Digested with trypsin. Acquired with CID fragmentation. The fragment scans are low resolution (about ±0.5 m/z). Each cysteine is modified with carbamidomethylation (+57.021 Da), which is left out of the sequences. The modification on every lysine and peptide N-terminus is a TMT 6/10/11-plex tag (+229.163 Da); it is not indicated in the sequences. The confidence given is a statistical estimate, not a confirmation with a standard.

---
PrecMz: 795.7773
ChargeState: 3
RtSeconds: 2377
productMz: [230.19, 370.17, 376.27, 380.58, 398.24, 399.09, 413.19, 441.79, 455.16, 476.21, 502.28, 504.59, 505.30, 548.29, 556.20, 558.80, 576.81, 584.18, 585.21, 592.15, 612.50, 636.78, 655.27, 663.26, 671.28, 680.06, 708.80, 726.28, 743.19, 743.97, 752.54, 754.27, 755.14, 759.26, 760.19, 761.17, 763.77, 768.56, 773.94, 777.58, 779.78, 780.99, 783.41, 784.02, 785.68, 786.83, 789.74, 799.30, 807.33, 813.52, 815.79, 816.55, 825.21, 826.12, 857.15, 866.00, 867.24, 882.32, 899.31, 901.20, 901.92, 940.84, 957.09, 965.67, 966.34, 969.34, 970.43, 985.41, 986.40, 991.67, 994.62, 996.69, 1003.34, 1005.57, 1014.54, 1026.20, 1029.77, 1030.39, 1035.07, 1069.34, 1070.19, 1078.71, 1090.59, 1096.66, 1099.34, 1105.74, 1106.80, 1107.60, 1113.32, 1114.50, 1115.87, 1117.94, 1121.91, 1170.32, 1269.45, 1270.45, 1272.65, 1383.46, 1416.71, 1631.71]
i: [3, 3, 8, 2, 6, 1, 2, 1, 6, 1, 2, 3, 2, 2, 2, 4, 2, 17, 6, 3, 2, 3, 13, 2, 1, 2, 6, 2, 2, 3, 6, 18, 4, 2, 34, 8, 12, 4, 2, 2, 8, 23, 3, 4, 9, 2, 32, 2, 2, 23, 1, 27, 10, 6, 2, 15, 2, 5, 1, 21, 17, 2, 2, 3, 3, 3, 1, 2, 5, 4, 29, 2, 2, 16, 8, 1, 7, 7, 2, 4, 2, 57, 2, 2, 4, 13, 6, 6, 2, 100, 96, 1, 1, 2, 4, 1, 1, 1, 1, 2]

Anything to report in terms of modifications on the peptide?
The answer is no.

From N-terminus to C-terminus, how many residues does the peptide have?
The peptide has 21 residues.

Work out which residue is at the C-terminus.
K, that is, lysine.

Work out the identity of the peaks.
y(1) +K at 376.27, y(3) +SE at 592.15, y(5) +PA at 760.19, y(7) +SR at 1003.34, y(8)(2+) +L at 558.80, y(10) +GV at 1272.65, y(10)(2+) at 636.78, y(12) +GS at 1416.71, y(12)(2+) at 708.80, y(13)(2+) +S at 752.54, y(14)(2+) +G at 780.99, y(15) +A at 1631.71, y(15)(2+) at 816.55, y(16)(2+) +V at 866.00, y(17)(2+) +A at 901.20, y(19)(2+) +GE at 994.62, b(2) +PA at 398.24, b(3) +G at 455.16, b(4) +E at 584.18, b(5) +A at 655.27, b(6) +V at 754.27, b(7) +A at 825.21, b(8) +G at 882.32, b(9) +S at 969.34, b(11) +GS at 1113.32, b(12) +G at 1170.32, b(13) +V at 1269.45, b(16)(2+) +LSR at 813.52, b(19)(2+) +PAS at 940.84, b(20)(2+) +E at 1005.57, b(12)-H2O(2+) at 576.81, a(2) at 370.17, parent-H2O(3+) at 789.74, b(2) 13C at 399.09, b(4) 13C at 585.21, b(6) 13C at 755.14, y(5) 13C at 761.17, b(7) 13C at 826.12, b(9) 13C at 970.43, b(13) 13C at 1270.45

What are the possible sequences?
  PAGEAVAGSGSGVLSRPASEK (confidence 99%)

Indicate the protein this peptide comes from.
Protein bassoon (Bsn, O88737), residues 2344 to 2364.

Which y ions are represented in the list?
y1, y3, y5, y7, y8, y10, y12, y13, y14, y15, y16, y17 and y19.